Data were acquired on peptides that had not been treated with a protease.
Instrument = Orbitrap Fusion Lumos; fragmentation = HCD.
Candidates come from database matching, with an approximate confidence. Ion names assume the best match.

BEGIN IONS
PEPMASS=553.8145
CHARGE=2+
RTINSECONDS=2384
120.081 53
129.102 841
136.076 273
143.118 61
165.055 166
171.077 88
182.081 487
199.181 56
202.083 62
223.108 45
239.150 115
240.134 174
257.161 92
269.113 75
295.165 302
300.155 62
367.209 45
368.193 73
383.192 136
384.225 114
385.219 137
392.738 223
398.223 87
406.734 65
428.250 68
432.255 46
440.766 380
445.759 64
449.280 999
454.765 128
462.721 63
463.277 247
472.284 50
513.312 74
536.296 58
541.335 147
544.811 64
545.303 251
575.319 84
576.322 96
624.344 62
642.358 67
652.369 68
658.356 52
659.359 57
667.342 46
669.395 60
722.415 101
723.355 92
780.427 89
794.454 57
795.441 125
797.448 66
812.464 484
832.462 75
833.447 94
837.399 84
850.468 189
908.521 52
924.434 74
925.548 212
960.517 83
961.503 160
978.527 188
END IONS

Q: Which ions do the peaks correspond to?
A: [(182.081, "y1 +Y"), (295.165, "y2 +L"), (722.415, "y6"), (850.468, "y7 +Q"), (978.527, "y8 +Q"), (257.161, "b2 +KQ"), (385.219, "b3 +Q"), (513.312, "b4 +K"), (642.358, "b5 +E"), (812.464, "b7 +GL"), (406.734, "b7++"), (925.548, "b8 +L"), (463.277, "b8++"), (832.462, "y7-H2O"), (833.447, "y7-NH3"), (960.517, "y8-H2O"), (961.503, "y8-NH3"), (239.150, "b2-H2O"), (240.134, "b2-NH3"), (367.209, "b3-H2O"), (368.193, "b3-NH3"), (624.344, "b5-H2O"), (794.454, "b7-H2O"), (795.441, "b7-NH3"), (398.223, "b7-NH3++"), (908.521, "b8-NH3"), (454.765, "b8-NH3++"), (544.811, "p-H2O++"), (545.303, "p-NH3++"), (300.155, "int(EGL)"), (428.250, "int(KEGL)"), (136.076, "imm Y")]

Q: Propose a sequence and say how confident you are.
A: {"KQQKEGLLY": 0.99}

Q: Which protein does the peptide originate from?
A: DnaJ homolog subfamily B member 12 (DNAJB12, Q9NXW2), residues 333 to 341.